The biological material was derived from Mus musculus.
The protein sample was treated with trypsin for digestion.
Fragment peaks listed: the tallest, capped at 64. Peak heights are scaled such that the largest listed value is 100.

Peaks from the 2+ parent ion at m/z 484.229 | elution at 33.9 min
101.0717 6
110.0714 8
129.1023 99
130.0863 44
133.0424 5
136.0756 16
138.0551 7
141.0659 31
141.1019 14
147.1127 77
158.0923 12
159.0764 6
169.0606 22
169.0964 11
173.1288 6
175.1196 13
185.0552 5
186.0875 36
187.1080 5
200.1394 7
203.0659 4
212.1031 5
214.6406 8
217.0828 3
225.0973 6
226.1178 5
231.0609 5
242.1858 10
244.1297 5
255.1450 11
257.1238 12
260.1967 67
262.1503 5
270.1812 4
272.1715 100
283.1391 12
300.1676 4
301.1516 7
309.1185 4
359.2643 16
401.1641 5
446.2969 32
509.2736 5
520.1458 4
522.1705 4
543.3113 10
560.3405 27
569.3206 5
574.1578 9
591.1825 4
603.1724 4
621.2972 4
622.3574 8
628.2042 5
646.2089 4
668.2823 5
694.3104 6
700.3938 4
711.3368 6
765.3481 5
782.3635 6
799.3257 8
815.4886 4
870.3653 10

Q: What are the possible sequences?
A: ANAC(triox)NSVIK, 90%

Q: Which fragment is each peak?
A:
m/z 129.1023: y1-H2O
m/z 130.0863: y1-NH3
m/z 147.1127: y1
m/z 158.0923: a2
m/z 169.0606: b2-NH3
m/z 169.0964: int(SV-H2O)
m/z 186.0875: b2
m/z 187.1080: int(SV)
m/z 242.1858: y2-H2O
m/z 257.1238: b3
m/z 260.1967: y2
m/z 283.1391: int(NSV-H2O)
m/z 301.1516: int(NSV)
m/z 359.2643: y3
m/z 446.2969: y4
m/z 543.3113: y5-NH3
m/z 560.3405: y5
m/z 591.1825: b6-H2O
m/z 694.3104: y6-NH3
m/z 711.3368: y6
m/z 765.3481: y7-NH3
m/z 782.3635: y7